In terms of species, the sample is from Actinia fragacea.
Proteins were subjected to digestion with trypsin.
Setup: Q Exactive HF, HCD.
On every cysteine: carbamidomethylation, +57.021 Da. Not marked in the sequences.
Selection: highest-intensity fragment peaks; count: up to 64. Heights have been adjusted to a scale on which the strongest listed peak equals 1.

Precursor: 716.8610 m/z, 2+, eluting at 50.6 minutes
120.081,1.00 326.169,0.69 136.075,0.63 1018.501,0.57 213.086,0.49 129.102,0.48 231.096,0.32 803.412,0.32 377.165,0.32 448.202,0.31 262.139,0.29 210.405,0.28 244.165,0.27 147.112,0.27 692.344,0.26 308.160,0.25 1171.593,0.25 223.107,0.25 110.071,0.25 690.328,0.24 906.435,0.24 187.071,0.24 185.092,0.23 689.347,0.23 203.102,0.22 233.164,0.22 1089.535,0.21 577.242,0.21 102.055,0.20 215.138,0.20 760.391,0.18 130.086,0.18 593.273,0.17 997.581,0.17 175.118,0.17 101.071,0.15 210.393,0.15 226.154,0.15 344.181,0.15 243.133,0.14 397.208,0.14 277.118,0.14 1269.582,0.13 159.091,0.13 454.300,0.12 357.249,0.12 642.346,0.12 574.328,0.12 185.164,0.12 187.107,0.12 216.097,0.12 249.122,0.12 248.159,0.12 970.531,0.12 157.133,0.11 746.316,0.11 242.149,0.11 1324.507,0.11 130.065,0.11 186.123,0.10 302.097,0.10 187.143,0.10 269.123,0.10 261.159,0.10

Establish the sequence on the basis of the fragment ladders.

Precursor neutral mass is 1431.707 Da (m/z 716.8610, charge state 2+).

Here is the y series, read from the C-terminus and starting from water plus a proton (19.018):
y1 147.112: +128.094 = K
y2 262.139: +115.027 = D
y3 377.165: +115.026 = possibly D
y4 448.202: +71.037 = A
y5 577.242: +129.040 = E
y6 690.328: +113.086 = L/I
y7 803.412: +113.084 = L/I
y9 1018.501: +215.089 = possibly N + T, or Q + S
y10 1089.535: +71.034 = A
Whole peptide (MH+) minus the last y ion: 343.18 = a gap (residues unknown)

The b ladder begins at 1.007 (a proton) and is read from the N-terminus:
b2 231.096: +230.089 = possibly E + T
b3 344.181: +113.085 = L/I

From these steps alone: [230.089 Da]LA[215.089 Da]LLEA[115.026 Da]DK. Mass does not tell L from I, so L stands for either.

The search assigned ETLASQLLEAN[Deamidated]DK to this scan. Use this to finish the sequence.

Gap 230.089 -> ET (230.090)
Gap 215.089 -> SQ (215.091)
Gap 115.026 -> N[Deamidated] (115.027)
Whole peptide: calculated 1431.709 Da, measured 1431.707.

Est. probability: 0.99
Ions assigned:
| m/z | ion |
|---|---|
| 101.071 | immonium Q |
| 102.055 | a1 |
| 129.102 | y1-H2O |
| 130.086 | y1-NH3 |
| 147.112 | y1 |
| 203.102 | a2 |
| 213.086 | b2-H2O |
| 231.096 | b2 |
| 262.139 | y2 |
| 302.097 | int(AN[Deamidated]D) |
| 326.169 | b3-H2O |
| 344.181 | b3 |
| 377.165 | y3 |
| 397.208 | b4-H2O |
| 448.202 | y4 |
| 577.242 | y5 |
| 690.328 | y6 |
| 803.412 | y7 |
| 1018.501 | y9 |
| 1089.535 | y10 |
| 1269.582 | b12-NH3 |